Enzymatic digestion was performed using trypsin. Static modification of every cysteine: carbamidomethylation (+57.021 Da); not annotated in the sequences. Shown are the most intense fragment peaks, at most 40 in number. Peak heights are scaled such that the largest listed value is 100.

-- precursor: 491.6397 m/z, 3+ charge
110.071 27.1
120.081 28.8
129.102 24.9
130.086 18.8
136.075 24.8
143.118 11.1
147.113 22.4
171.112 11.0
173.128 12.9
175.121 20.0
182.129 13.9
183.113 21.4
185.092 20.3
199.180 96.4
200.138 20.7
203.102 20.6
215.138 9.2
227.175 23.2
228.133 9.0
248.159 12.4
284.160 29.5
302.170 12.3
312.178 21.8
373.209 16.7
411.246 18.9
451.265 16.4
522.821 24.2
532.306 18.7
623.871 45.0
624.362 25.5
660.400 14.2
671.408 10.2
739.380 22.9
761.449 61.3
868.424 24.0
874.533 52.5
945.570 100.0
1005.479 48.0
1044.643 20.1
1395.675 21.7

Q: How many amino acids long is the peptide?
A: A total of 14 residues.

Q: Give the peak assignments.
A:
129.102  y1-H2O
130.086  y1-NH3
143.118  int(VA-CO)
147.113  y1
171.112  int(VA)
185.092  int(TT-H2O)
199.180  a2
203.102  int(TT)
215.138  int(LT)
227.175  b2
248.159  y2
284.160  int(TTV-H2O)
302.170  int(TTV)
373.209  int(TTVA)
522.821  y10++
532.306  y5
623.871  y12++
660.400  y6
671.408  y13-H2O++
761.449  y7
874.533  y8
945.570  y9
1044.643  y10

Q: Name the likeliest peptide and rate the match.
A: {"LLTTVAITKNGLTK": "99%"}

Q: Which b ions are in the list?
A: b2.